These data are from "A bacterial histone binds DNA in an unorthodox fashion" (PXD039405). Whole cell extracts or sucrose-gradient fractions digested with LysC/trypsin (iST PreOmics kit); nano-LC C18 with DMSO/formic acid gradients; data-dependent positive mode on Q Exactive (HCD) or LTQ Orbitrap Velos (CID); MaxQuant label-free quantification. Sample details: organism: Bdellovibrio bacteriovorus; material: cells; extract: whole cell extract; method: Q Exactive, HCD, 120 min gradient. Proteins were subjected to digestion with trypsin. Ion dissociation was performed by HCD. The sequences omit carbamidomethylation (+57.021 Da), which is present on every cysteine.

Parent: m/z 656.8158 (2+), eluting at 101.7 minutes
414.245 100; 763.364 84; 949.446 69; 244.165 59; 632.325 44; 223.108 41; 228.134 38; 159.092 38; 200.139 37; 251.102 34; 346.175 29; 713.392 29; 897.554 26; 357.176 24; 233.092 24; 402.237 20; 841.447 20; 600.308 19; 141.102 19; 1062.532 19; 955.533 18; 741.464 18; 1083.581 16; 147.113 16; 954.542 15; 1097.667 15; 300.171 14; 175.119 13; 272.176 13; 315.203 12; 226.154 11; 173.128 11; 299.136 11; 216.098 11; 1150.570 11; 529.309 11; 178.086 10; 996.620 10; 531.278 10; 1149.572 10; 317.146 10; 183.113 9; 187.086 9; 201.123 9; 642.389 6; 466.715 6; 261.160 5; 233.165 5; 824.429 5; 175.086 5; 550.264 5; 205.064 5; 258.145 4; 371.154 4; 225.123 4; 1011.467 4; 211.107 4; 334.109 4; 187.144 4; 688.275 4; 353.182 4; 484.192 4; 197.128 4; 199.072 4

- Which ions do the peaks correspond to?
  {"147.113": "y1", "244.165": "y2", "315.203": "y3", "402.237": "y4", "531.278": "y5", "632.325": "y6", "763.364": "y7", "949.446": "y8", "1062.532": "y9", "1149.572": "y10", "251.102": "b2", "550.264": "b4", "226.154": "y2-H2O", "466.715": "y8-NH3(2+)", "233.092": "b2-H2O", "346.175": "b3-H2O", "223.108": "a2", "173.128": "internal SL-CO", "183.113": "internal SL-H2O", "201.123": "internal SL", "272.176": "internal LW-CO", "300.171": "internal LW", "159.092": "immonium W", "1150.570": "y10+i"}

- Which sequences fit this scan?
  YSLWMTESAPK
Certainty: 99%
Likely also present: NLELQLADPAAR/2 at m/z 655.86, with y1 175.119, b2 228.134, b3 357.176, y4 414.245, y6 600.308, y7 713.392, y9 954.542, y10 1083.581